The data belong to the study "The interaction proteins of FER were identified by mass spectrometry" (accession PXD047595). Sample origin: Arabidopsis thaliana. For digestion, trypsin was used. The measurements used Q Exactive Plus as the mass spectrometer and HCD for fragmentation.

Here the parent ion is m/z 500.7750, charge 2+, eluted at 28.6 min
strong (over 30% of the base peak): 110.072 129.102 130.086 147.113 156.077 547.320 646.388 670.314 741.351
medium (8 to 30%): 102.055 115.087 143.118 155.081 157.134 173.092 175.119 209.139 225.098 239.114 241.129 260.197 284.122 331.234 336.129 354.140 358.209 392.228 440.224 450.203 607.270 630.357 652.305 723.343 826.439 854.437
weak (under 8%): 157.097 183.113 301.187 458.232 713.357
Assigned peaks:
147.113,y1 +K
260.197,y2 +L
331.234,y3 +A
458.232,b4
670.314,b6 +PD
741.351,b7 +A
854.437,b8 +L
129.102,y1-H2O
130.086,y1-NH3
284.122,b3-H2O
440.224,b4-H2O
652.305,b6-H2O
723.343,b7-H2O
102.055,a1
173.092,a2
713.357,a7
826.439,a8
Assignment: EATRPDALK
Certainty: 99%
Modified residues: none
Monoisotopic mass: 999.5349 Da
Neutral mass: 999.535 Da
Cleavage: one end was not made by the enzyme